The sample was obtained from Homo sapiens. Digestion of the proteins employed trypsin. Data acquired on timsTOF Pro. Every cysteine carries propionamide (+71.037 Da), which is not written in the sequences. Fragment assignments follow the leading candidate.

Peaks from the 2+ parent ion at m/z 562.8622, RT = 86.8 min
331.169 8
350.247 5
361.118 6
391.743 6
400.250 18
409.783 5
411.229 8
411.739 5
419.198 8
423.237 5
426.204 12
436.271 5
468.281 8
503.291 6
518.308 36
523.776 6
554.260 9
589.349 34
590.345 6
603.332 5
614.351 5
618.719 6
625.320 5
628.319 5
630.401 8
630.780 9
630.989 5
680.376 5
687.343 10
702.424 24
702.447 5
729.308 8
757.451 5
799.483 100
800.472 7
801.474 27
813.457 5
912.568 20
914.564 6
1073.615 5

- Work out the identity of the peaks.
  400.250 (y7^2+); 518.308 (y4); 589.349 (y5); 702.424 (y6); 799.483 (y7); 912.568 (y8)

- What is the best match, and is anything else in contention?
  1. VILPLAPFVR | almost certain, 99%